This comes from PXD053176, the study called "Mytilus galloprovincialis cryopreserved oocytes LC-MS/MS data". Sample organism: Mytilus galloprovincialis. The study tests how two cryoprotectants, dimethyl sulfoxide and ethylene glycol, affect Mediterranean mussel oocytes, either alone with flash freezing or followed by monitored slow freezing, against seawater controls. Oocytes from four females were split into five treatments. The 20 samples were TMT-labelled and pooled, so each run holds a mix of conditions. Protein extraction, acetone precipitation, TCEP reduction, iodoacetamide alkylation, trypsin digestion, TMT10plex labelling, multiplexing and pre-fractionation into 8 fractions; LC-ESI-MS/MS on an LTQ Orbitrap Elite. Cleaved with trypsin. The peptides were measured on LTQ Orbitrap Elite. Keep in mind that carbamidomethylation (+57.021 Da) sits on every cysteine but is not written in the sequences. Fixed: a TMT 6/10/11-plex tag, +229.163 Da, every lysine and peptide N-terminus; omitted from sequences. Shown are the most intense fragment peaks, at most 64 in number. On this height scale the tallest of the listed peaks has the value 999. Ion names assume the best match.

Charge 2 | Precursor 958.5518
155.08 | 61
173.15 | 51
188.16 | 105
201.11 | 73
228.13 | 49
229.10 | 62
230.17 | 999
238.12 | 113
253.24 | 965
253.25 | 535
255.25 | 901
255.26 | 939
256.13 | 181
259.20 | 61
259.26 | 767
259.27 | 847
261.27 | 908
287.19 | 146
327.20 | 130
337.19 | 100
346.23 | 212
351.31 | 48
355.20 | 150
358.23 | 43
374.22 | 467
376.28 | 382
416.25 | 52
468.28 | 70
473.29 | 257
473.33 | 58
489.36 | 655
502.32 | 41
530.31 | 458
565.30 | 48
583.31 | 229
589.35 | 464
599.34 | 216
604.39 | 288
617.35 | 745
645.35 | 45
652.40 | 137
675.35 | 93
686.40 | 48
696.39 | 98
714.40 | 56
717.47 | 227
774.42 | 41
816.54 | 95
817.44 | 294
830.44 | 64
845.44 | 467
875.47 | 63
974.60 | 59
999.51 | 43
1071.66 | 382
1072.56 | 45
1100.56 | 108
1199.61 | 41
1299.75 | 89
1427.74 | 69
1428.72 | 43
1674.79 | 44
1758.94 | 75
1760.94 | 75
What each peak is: 230.17 is cleaved tag; 238.12 is internal-PGT-H2O; 256.13 is internal-PGT; 259.20 is a1; 287.19 is b1; 346.23 is a2; 355.20 is internal-PGTV; 374.22 is b2; 376.28 is y1; 468.28 is internal-PGTVI; 473.29 is b3; 489.36 is y2; 502.32 is a4; 530.31 is b4; 583.31 is internal-PGTVID; 589.35 is a5; 599.34 is b5-H2O; 604.39 is y3; 617.35 is b5; 686.40 is a6; 696.39 is b6-H2O; 714.40 is b6; 717.47 is y4; 816.54 is y5; 817.44 is a7; 845.44 is b7; 974.60 is y7; 999.51 is b9; 1071.66 is y8; 1072.56 is a10; 1100.56 is b10; 1299.75 is y10; 1427.74 is b13
Putative IDs: {"GSVGSPMPGTVIDIK": "very strong, 99%"}
Modifications: only the fixed ones | Elemental formula: C79[13C]8H148N18[15N]2O25S | Matched intensity: 52% | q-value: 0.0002 | Neutral mass: 1915.089 Da | Order taken from the database: none